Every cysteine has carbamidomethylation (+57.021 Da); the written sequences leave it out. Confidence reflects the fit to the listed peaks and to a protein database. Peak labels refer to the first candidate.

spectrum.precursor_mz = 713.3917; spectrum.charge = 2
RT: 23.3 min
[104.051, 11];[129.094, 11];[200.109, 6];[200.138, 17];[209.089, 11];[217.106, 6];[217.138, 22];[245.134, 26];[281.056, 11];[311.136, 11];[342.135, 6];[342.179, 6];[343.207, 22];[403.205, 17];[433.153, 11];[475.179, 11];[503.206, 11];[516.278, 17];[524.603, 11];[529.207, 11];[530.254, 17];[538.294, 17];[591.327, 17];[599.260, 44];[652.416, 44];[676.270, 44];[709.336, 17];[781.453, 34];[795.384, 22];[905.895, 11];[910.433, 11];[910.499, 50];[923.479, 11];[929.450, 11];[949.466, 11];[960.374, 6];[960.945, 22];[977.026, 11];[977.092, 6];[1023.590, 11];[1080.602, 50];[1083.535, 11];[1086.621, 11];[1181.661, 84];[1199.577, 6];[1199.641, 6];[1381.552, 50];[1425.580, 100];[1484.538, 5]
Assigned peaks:
- 343.21: y(3) +PAR
- 652.42: y(6) +PVL
- 781.45: y(7) +E
- 910.50: y(8) +E
- 1023.59: y(9) +I
- 1080.60: y(10) +G
- 1181.66: y(11) +T
- 591.33: y(11)++
- 245.13: b(2) +MI
- 403.21: b(4) +TG
- 516.28: b(5) +I
- 217.14: a(2)
- 104.05: Imm-M
Plausible peptides:
1. MITGIEEPVLPAR: 0.99
Formula: C63H108N16O19S
Calculated monoisotopic mass: 1424.7697 Da
Error: -0.6 ppm
Share of listed intensity explained: 41%
Measured neutral mass: 1424.769 Da
Order not shown by the fragments: M1-I2, P8-L10, P11-R13

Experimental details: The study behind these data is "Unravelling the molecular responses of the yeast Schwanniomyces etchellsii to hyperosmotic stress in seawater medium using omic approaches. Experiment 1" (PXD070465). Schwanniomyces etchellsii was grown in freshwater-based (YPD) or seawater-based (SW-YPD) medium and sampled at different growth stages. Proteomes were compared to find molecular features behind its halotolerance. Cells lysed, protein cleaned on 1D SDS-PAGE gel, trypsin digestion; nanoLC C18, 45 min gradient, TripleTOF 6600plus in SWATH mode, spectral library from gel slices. Sample details: organism: Schwanniomyces etchellsii; strain: CECT 11406; material: yeast cells. Protease used: trypsin. Data were collected on TripleTOF 6600+.